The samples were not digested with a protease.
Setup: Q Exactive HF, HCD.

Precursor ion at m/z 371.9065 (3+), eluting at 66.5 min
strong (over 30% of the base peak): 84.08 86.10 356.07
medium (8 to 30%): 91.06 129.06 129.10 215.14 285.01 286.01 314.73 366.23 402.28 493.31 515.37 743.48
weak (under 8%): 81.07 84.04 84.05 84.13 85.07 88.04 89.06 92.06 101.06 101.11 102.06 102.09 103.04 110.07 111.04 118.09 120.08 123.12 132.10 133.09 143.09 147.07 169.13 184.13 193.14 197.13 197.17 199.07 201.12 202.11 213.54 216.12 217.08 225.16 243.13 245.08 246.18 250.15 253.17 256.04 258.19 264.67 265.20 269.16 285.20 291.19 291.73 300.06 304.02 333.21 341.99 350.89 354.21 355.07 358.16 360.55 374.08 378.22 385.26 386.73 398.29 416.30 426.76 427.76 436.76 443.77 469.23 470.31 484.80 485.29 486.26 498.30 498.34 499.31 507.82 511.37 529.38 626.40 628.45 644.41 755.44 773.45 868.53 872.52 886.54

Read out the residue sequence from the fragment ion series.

A neutral mass of 1112.698 Da follows from the precursor at m/z 371.9065 with charge 3+.

y ladder (C-terminus first), start = water + proton (19.018):
y1 118.09: +99.07 = V
y2 246.18: +128.09 = K
y3 402.28: +156.10 = R
y4 515.37: +113.09 = L/I
y5 628.45: +113.08 = L/I
y6 743.48: +115.03 = D
y7 872.52: +129.04 = E
Intact peptide (MH+) less the final y ion: 241.18 = a gap (could be K + L/I, in either order)

b series, N-terminal residue first, counted from a proton (1.007):
b? 486.26: +485.25 = an open gap
b? 868.53: +382.27 = an open gap
Final b -> MH+ less water: 227.16 = a gap (could be K + V, in either order)

Combined: [241.18]EDLLRKV. These steps give only the mass of each gap. Read L as L or I.

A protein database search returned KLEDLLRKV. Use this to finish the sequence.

KL accounts for the 241.18 gap (calc. 241.179).
The whole peptide comes to 1112.692 Da, against 1112.698 measured.

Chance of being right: 99%
Peaks accounted for: 84.05 immonium E-H2O, 84.08 immonium K-NH3, 86.10 immonium L/I, 88.04 immonium D, 101.11 a1, 102.06 immonium E, 118.09 y1, 225.16 b2-NH3, 246.18 y2, 258.19 y4++, 314.73 y5++, 354.21 b3-NH3, 358.16 LED internal, 366.23 prec-NH3+++, 385.26 y3-NH3, 398.29 LRK internal, 402.28 y3, 427.76 y7-H2O++, 436.76 y7++, 469.23 b4-NH3, 484.80 y8-NH3++, 486.26 b4, 493.31 y8++, 498.30 DLLR internal, 498.34 y4-NH3, 511.37 LLRK internal, 515.37 y4, 628.45 y5, 743.48 y6, 868.53 b7, 872.52 y7